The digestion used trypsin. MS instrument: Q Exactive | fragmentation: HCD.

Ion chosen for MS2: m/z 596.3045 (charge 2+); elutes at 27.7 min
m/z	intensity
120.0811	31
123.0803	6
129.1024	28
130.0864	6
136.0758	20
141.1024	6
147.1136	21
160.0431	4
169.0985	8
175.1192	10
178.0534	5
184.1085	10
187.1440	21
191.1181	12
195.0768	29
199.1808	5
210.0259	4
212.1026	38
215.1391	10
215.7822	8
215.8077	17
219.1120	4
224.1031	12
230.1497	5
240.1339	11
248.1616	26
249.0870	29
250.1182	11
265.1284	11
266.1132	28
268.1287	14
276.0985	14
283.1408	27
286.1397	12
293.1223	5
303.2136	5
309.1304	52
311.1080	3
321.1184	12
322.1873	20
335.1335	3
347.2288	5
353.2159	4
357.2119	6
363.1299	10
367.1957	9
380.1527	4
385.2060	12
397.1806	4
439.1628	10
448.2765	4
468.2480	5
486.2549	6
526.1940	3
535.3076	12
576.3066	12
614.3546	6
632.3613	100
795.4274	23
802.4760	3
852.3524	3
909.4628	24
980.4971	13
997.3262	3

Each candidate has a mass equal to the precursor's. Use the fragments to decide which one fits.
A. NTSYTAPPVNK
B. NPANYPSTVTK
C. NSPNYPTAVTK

NPANYPSTVTK, choice B. Series b and y, matched ions: 1 for A, 12 for B and 3 for C.

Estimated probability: 99%
Peak identities:
| m/z | ion |
|---|---|
| 129.1024 | y1-H2O |
| 130.0864 | y1-NH3 |
| 136.0758 | imm(Y) |
| 141.1024 | int(PA-CO) |
| 147.1136 | y1 |
| 169.0985 | int(PA) |
| 184.1085 | a2 |
| 195.0768 | b2-NH3 |
| 212.1026 | b2 |
| 230.1497 | y2-H2O |
| 248.1616 | y2 |
| 265.1284 | b3-H2O |
| 266.1132 | b3-NH3 |
| 268.1287 | int(PST-H2O) |
| 283.1408 | b3 |
| 286.1397 | int(PST) |
| 347.2288 | y3 |
| 380.1527 | b4-NH3 |
| 385.2060 | int(PSTV) |
| 397.1806 | b4 |
| 448.2765 | y4 |
| 486.2549 | int(PSTVT) |
| 535.3076 | y5 |
| 614.3546 | y6-H2O |
| 632.3613 | y6 |
| 795.4274 | y7 |
| 909.4628 | y8 |
| 980.4971 | y9 |